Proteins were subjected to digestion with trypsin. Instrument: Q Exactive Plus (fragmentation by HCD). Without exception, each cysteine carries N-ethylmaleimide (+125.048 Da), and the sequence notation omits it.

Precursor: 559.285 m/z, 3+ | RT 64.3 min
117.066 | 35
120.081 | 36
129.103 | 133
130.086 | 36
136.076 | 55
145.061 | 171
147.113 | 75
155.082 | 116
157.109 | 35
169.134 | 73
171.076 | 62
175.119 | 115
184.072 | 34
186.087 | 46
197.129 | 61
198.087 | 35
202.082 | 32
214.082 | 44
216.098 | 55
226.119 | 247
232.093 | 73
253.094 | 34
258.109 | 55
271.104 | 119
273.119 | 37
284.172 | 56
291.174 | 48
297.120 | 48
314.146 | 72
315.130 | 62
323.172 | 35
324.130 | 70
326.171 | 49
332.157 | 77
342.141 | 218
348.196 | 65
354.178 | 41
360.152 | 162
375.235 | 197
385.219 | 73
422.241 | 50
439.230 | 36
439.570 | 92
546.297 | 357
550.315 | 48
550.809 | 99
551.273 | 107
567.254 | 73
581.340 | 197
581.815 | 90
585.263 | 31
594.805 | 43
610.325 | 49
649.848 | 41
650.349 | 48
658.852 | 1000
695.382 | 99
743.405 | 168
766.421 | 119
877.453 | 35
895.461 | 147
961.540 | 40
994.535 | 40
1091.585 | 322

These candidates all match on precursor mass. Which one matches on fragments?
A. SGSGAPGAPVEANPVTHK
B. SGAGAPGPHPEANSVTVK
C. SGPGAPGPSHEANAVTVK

A, peptide SGSGAPGAPVEANPVTHK. Matched fragment ions of the b and y series: 19 for A, 4 for B and 2 for C.

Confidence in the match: 0.99
What each peak is:
ion	m/z
a2	117.066
y1-18	129.103
y1-17	130.086
b2	145.061
y1	147.113
int PG	155.082
int PV-28	169.134
int GSG-18	184.072
int AN	186.087
int PV	197.129
int SGA-18	198.087
int GSG	202.082
b3-18	214.082
int SGA	216.098
int GAP	226.119
b3	232.093
b4-18	271.104
int GSGA	273.119
y2	284.172
y5(2+)	291.174
int EAN-18	297.120
int EAN	315.130
int PGAP	323.172
int PVE	326.171
a5	332.157
b5-18	342.141
y6(2+)	348.196
b5	360.152
y3	385.219
int PGAPV	422.241
y8-18(2+)	439.230
y10(2+)	546.297
b8-18	567.254
y5	581.340
y11(2+)	581.815
b8	585.263
y12(2+)	610.325
y13-18(2+)	649.848
y13-18(2+) iso1	650.349
y13(2+)	658.852
y6	695.382
y7	766.421
y8-18	877.453
y8	895.461
y9	994.535
y10	1091.585